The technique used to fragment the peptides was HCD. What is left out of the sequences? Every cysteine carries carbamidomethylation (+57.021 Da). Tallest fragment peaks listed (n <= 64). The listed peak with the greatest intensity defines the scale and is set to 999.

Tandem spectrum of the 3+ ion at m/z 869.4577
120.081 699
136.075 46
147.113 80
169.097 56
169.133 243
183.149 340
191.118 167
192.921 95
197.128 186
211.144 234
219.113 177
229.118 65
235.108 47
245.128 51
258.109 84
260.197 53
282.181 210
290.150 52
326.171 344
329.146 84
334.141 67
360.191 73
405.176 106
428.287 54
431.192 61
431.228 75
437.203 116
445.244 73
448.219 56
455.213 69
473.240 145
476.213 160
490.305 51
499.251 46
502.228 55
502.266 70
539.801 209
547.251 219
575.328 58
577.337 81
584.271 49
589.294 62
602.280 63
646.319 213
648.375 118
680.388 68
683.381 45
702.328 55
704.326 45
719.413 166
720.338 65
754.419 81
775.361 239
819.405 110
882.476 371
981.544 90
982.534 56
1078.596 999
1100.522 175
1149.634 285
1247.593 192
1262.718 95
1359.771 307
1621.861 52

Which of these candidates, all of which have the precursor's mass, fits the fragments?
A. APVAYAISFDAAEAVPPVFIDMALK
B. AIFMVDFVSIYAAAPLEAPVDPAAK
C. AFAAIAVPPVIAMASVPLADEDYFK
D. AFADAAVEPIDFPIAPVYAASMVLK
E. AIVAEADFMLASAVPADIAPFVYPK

Final answer: D, AFADAAVEPIDFPIAPVYAASMVLK.

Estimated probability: 0.99
Annotated peaks: imm F 120.081, imm Y 136.075, y_1 147.113, int(AP) 169.097, int(PV-CO) 169.133, int(PI-CO) 183.149, a_2 191.118, int(PV) 197.128, int(PI) 211.144, b_2 219.113, int(VE) 229.118, int(YA) 235.108, int(FP) 245.128, int(ADA) 258.109, y_2 260.197, int(PIA) 282.181, b_3 290.150, int(VEP) 326.171, int(ADAA) 329.146, int(FAD) 334.141, int(PVY) 360.191, b_4 405.176, int(APVY) 431.228, a_5 448.219, int(EPID) 455.213, int(PIDF) 473.240, b_5 476.213, y_4 490.305, int(PVYAA) 502.266, y_10(2+) 539.801, b_6 547.251, y_5 577.337, int(PVYAAS) 589.294, b_7 646.319, y_6 648.375, y_13(2+) 680.388, int(PIDFPI) 683.381, y_7 719.413, b_8 775.361, y_8 882.476, y_9 981.544, y_10 1078.596, b_11 1100.522, y_11 1149.634, b_12 1247.593, y_12 1262.718, y_13 1359.771, y_15 1621.861